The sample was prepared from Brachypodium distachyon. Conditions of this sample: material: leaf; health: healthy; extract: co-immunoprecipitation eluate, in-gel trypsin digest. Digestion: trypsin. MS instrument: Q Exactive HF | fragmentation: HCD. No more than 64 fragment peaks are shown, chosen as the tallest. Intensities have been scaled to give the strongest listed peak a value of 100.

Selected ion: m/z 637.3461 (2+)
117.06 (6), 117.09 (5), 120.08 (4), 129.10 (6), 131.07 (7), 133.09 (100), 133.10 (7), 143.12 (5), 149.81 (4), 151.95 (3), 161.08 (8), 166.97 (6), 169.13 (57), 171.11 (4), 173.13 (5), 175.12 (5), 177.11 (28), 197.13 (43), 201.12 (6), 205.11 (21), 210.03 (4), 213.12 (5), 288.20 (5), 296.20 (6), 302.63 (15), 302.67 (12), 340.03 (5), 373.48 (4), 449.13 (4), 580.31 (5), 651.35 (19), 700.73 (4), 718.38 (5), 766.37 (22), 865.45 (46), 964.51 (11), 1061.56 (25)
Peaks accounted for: 175.12 [y1], 288.20 [y2], 580.31 [y4], 651.35 [y5], 766.37 [y6], 865.45 [y7], 964.51 [y8], 1061.56 [y9], 213.12 [b2], 296.20 [VPV internal]
Peptide: (+42.01)-AVPVVDAEYLR
Chance of being right: 99%
PTMs: acetylation on the N-terminus; Formula: C58H92N14O18; Calculated monoisotopic mass: 1272.6714 Da; Error: +4.9 ppm; Matched intensity: 28%; Organism: Brachypodium distachyon; Stretches of unproven order: A1-V2, E8-Y9